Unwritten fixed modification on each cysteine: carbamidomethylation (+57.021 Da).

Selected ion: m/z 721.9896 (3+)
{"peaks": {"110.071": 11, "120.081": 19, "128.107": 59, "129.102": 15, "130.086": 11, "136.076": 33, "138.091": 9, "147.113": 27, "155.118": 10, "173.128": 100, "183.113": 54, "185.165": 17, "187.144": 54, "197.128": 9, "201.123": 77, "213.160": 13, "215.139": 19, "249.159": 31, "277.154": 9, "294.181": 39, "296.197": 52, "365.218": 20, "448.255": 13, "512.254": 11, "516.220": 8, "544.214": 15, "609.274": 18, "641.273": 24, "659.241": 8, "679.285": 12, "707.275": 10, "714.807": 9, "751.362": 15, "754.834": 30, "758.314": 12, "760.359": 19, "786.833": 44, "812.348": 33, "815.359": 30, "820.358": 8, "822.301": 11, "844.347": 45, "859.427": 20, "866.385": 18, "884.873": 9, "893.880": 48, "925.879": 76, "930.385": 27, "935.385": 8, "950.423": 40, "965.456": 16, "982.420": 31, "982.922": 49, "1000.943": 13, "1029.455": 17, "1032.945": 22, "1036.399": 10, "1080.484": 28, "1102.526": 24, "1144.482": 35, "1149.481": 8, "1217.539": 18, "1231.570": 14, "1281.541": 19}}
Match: VTLYDGSFHDVDSSEM(+15.99)AFK
ID confidence: almost certain
Also possible: none found
Mods: oxidation on M16; Molecular formula: C95H138N22O34S; Matched intensity: 79%; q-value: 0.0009; Measured neutral mass: 2162.947 Da; Residues the ladder does not order: G6-S7, S13-E15
Fragment ions: 110.071 imm. H | 120.081 imm. F | 129.102 y1-H2O+ | 130.086 y1-NH3+ | 136.076 imm. Y | 147.113 y1+ | 173.128 a2+ | 183.113 y3++ | 187.144 TL-CO internal | 197.128 TL-H2O internal | 201.123 b2+ | 215.139 TL internal | 277.154 y2-NH3+ | 294.181 y2+ | 296.197 b3-H2O+ | 365.218 y3+ | 448.255 y4-CH4SO+ | 512.254 y4+ | 609.274 y11-CH4SO++ | 641.273 y11++ | 714.807 y12++ | 751.362 y7-CH4SO+ | 754.834 y14-CH4SO++ | 786.833 y14++ | 812.348 y15-CH4SO++ | 815.359 y7+ | 844.347 y15++ | 866.385 y8-CH4SO+ | 893.880 y16-CH4SO++ | 925.879 y16++ | 930.385 y8+ | 950.423 y17-CH4SO++ | 965.456 y9-CH4SO+ | 982.420 y17++ | 982.922 y17++ M+1 | 1000.943 y18-CH4SO++ | 1029.455 y9+ | 1032.945 y18++ | 1080.484 y10-CH4SO+ | 1144.482 y10+ | 1217.539 y11-CH4SO+ | 1281.541 y11+

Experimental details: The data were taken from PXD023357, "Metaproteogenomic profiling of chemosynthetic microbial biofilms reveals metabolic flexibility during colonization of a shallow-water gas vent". Experimental condition: organism: microbial mat metagenome (Epsilon- and Gammaproteobacteria); material: filamentous microbial biofilm; setting: shallow-water marine gas vent, about 3 m depth; extract: total protein, Laemmli buffer and urea, in-gel trypsin digest; method: label-free nanoLC-MS/MS, C18, Q Exactive HF, data-dependent acquisition. Protease used: trypsin.